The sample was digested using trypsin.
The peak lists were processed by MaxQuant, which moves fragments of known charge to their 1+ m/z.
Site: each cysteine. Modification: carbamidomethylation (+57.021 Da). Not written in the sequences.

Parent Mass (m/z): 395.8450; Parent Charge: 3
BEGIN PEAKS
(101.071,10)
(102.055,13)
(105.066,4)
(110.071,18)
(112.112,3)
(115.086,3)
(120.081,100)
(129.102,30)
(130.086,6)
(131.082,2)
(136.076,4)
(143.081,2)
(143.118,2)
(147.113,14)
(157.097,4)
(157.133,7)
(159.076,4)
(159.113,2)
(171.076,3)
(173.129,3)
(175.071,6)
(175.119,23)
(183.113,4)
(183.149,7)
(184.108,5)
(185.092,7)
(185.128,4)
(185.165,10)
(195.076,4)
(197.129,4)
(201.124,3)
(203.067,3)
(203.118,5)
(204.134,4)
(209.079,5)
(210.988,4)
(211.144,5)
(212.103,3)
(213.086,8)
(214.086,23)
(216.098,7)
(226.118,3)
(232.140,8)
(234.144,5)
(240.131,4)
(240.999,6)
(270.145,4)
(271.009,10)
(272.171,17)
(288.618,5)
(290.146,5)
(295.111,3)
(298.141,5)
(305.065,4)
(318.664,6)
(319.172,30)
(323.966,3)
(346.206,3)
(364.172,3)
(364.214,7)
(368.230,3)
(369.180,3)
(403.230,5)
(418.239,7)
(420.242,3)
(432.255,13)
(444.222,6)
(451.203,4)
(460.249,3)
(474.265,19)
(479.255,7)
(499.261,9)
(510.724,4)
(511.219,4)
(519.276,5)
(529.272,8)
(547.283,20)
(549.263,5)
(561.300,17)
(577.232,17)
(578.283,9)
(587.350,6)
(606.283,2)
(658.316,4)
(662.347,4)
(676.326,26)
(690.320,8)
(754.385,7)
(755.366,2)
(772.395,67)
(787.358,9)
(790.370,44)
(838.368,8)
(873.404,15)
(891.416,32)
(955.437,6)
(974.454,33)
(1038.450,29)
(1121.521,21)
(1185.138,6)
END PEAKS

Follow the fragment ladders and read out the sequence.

The 3+ precursor ion, m/z 395.8450, has neutral mass 1184.513 Da.

The y series is read from the C-terminus and starts from water plus a proton (19.018):
y1 175.119: +156.101 = R
y2 290.146: +115.027 = D
y3 418.239: +128.093 = K
y4 547.283: +129.044 = E
y5 676.326: +129.043 = E
y7 891.416: +215.090 = possibly N + T, or Q + S
y8 1038.450: +147.034 = M(+15.99)
Step from the final y ion to the whole peptide (MH+): 147.07 = F

These steps get as far as FM[Oxidation][215.090 Da]EEKDR, leaving the gaps open.

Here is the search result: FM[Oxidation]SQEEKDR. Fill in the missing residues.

215.090: SQ, 215.091 by calculation
The peptide's calculated mass is 1184.513 Da.

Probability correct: 99%
Interpreted peaks: 120.081 imm F, 974.454 y_8-64, 891.416 y_7, 1038.450 y_8, 676.326 y_5, 175.119 y_1, 547.283 y_4, 873.404 y_7-18, 102.055 imm E, 101.071 imm Q, 787.358 y_6-17, 529.272 y_4-18, 418.239 y_3, 290.146 y_2, 510.724 y_8-18^2, 658.316 y_5-18, 511.219 y_8-17^2, 295.111 b_2